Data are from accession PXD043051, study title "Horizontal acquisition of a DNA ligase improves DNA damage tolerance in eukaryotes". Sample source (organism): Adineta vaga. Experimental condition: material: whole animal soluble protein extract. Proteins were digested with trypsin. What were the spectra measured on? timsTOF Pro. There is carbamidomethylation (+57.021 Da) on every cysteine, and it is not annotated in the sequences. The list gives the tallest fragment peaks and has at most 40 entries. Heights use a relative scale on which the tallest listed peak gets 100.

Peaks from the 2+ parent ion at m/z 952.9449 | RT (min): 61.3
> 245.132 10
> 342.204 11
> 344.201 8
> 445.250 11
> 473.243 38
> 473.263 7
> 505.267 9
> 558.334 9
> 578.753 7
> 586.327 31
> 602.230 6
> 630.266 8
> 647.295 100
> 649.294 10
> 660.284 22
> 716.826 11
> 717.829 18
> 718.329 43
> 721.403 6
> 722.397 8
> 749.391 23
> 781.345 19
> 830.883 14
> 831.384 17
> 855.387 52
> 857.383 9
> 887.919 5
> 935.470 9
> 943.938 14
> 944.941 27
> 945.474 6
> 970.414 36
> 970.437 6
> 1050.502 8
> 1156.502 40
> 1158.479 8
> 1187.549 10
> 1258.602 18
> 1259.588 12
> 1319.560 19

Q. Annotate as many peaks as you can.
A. 647.295: y5, 718.329: y6 +A, 855.387: y7 +H, 970.414: y8 +D, 1156.502: y9 +W, 578.753: y9++, 1319.560: y10 +Y, 660.284: y10++, 716.826: y11++ +L, 781.345: y12++ +E, 830.883: y13++ +V, 245.132: b2 +MI, 344.201: b3 +V, 473.243: b4 +E, 586.327: b5 +L, 749.391: b6 +Y, 935.470: b7 +W, 1050.502: b8 +D, 1187.549: b9 +H, 1258.602: b10 +A, 630.266: y5-NH3, 857.383: b14-NH3++, 445.250: a4, 558.334: a5, 943.938: precursor-H2O++, 342.204: int IVE, 505.267: int VELY, 831.384: y13++ iso1

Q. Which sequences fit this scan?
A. MIVELYWDHAPNTCR (prob. 99%)

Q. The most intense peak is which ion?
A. At m/z 647.295: y5, corresponding to the last 5 residues (PNTCR), charge 1+.

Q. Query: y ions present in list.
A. y5, y6, y7, y8, y9, y10, y11, y12 and y13.

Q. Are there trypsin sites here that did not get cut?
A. Zero.